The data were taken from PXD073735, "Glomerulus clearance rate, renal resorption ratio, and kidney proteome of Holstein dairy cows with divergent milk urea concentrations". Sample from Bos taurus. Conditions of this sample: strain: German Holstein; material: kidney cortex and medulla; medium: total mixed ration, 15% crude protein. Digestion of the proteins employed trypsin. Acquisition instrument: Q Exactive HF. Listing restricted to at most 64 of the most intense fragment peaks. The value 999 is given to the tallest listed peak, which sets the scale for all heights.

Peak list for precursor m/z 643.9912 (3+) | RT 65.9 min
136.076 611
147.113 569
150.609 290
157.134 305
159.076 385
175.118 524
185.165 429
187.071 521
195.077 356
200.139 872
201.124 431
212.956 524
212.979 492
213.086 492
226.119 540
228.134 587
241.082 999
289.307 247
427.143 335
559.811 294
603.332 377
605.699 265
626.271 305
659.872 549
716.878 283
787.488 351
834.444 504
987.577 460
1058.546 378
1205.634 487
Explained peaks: 147.113 y1 | 787.488 y7 | 987.577 y9 | 559.811 y10^2 | 1205.634 y11 | 603.332 y11^2 | 659.872 y12^2 | 716.878 y13^2 | 241.082 b2 | 427.143 b4 | 213.086 a2
Sequence: (-17.03)-QEEGANLSMEALQASLKK 90%
Formula: C81H136N22O30S | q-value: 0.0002 | Organism: Bos taurus | Measured neutral mass: 1928.952 Da